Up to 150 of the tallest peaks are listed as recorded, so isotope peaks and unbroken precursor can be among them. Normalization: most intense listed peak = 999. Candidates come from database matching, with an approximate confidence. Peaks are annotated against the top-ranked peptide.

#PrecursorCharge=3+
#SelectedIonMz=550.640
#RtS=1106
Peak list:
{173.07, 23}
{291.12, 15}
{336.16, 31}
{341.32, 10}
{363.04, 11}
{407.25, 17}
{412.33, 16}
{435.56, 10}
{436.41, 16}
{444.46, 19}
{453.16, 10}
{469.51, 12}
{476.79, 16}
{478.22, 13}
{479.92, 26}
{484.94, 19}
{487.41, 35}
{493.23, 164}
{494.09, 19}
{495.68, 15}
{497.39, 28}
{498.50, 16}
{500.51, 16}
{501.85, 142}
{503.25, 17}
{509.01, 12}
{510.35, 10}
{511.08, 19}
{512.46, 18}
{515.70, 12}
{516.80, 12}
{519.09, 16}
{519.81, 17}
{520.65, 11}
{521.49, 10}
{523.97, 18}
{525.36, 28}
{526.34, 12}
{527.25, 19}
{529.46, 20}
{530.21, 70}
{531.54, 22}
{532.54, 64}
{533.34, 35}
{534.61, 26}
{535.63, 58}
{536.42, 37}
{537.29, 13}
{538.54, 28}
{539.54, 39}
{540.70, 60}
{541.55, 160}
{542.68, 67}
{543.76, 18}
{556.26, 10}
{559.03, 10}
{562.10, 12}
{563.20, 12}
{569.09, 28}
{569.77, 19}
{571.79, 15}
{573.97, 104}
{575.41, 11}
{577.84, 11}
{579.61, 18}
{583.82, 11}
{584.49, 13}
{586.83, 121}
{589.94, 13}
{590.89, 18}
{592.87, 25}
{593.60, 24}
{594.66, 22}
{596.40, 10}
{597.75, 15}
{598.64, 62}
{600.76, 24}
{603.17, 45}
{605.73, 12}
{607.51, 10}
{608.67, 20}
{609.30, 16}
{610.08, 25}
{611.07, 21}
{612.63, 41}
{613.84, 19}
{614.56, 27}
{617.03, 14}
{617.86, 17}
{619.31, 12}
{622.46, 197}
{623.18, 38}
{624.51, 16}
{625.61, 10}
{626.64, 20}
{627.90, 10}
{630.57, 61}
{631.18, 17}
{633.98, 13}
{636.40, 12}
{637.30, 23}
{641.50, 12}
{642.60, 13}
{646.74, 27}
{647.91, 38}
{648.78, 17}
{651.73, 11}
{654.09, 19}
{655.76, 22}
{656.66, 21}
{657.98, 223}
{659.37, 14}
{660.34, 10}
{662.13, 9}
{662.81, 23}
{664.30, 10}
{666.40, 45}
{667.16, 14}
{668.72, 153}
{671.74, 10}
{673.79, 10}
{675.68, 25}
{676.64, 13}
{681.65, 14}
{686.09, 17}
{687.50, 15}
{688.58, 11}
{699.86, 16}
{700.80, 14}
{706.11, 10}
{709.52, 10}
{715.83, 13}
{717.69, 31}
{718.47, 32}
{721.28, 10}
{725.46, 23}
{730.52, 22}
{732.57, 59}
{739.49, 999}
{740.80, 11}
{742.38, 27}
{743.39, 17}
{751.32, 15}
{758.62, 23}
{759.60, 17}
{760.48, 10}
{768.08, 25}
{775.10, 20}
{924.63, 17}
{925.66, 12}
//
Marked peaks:
ion	m/z
b2+	173.07
b3+	336.16
y10++	479.92
y15+++	493.23
y12++	586.83
y13++	622.46
y14++	657.98
y15++	739.49
Potential peptides:
#1 TAYAATLATAAAAQKAR (confidence 0.99)
PTMs: none
Formula: C71H120N22O23
Calculated mass: 1648.8897 Da
Matched intensity: 34%
Bonds covered: 5 of 16
Protein: Small ribosomal subunit protein uS11 (rpsK, Q4AAG5)
Position in protein: 59-75
Organism: Mesomycoplasma hyopneumoniae
Measured neutral mass: 1648.898 Da
Order not fixed by the main ion series: T1-A2, T6-L7, A8-R17

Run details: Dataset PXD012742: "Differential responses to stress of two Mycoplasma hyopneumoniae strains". The study's record names Mesomycoplasma hyopneumoniae J and Mesomycoplasma hyopneumoniae 7448. Recorded for this sample: strain: 7448; treatment: control (no stress). Cleavage enzyme: trypsin. Peptides were fragmented with CID and the spectra were recorded on LTQ Orbitrap Elite. Fragment tolerance: 0.5 m/z.